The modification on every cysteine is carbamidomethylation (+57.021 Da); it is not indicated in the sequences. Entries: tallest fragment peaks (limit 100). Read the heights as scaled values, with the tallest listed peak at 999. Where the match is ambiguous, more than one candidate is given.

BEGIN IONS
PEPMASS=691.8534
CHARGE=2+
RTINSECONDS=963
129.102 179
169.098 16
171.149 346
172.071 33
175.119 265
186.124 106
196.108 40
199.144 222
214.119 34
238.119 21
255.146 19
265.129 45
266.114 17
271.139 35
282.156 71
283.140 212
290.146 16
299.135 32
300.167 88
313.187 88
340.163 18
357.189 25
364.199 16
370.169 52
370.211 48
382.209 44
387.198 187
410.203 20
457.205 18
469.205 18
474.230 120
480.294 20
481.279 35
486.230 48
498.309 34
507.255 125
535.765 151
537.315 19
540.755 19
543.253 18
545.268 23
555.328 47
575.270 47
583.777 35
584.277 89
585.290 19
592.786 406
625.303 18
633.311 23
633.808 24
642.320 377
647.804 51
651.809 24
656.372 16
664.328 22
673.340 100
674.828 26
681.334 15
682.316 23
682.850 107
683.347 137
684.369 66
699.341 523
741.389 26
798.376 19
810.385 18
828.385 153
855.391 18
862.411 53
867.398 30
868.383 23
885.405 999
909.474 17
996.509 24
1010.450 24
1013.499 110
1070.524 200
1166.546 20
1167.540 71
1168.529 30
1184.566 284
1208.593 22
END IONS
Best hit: VVNGKGEGPASPDR (very strong)
Mods: none
Mass error: -2.0 ppm
Intensity explained: 82%
Cleavages seen: 12 of 13
Organism: Homo sapiens
Neutral mass: 1381.692 Da
Stretches of unproven order: none
Fragment matches: y9 = 885.405, y7 = 699.341, y12(2+) = 592.786, y6 = 642.320, a2 = 171.149, y12 = 1184.566, y1 = 175.119, b2 = 199.144, y11 = 1070.524, y3 = 387.198, y8 = 828.385, y11(2+) = 535.765, precursor-17(2+) = 683.347, y10(2+) = 507.255, y4 = 474.230, y10 = 1013.499, precursor-18(2+) = 682.850, int. GK = 186.124, y12-17(2+) = 584.277, int. NGK = 300.167, b3 = 313.187, y12-17 = 1167.540, b7 = 684.369, y3-17 = 370.169, b4 = 370.211, b6 = 555.328, int. VNG = 271.139, y12-18(2+) = 583.777, b5-17 = 481.279, int. VN = 214.119, b5 = 498.309, int. NG = 172.071, y9-18 = 867.398, b8 = 741.389, int. NGKG = 357.189, b11 = 996.509, y13-17(2+) = 633.808, y5 = 545.268, y13-18(2+) = 633.311, y7-17 = 682.316, y9-17 = 868.383, b13 = 1208.593, b5-18 = 480.294, y12-18 = 1166.546, b6-18 = 537.315, y4-17 = 457.205, b10 = 909.474, a7 = 656.372, y2 = 290.146, int. PA = 169.098, y7-18 = 681.334

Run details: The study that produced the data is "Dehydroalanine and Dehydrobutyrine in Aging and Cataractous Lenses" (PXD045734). Sample source (organism): Homo sapiens. The sample: material: lens fiber cells; extract: urea-insoluble fraction. Digestion: trypsin. The mass spectrometer used was Q Exactive, with HCD as the fragmentation method.